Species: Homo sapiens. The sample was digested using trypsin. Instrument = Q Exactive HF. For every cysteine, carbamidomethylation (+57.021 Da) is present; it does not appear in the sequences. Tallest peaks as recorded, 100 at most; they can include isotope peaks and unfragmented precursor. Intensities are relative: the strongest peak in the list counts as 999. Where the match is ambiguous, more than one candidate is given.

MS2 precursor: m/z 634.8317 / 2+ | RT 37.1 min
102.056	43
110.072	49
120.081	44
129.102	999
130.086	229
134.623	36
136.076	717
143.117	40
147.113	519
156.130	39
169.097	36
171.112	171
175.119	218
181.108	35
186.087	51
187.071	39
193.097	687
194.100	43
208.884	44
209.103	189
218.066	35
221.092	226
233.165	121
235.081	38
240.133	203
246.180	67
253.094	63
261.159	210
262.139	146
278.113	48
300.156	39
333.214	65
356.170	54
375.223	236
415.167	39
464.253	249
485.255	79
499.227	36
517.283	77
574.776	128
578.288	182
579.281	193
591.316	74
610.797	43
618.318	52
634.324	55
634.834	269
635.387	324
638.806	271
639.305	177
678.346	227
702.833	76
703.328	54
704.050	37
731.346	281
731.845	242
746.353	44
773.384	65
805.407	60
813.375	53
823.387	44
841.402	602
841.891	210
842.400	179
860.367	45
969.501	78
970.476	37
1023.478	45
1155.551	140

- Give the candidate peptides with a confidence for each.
  IGEKYVDMSVK
Match probability: 99%
Other possibilities: nothing close

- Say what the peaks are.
  102.06 imm(E) | 129.10 y1-H2O | 130.09 y1-NH3 | 136.08 imm(Y) | 143.12 a2 | 147.11 y1 | 171.11 b2 | 187.07 internal GE | 246.18 y2 | 300.16 b3 | 333.21 y3 | 464.25 y4 | 485.26 y8^2 | 578.29 y10^2 | 579.28 y5 | 591.32 b5 | 634.83 precursor^2 | 678.35 y6 | 805.41 b7 | 823.39 y7-H2O | 841.40 y7 | 842.40 y7 isotope | 969.50 y8 | 1023.48 b9

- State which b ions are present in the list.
  b2, b3, b5, b7 and b9.

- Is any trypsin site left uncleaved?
  Yes; the enzyme missed 1, after K4.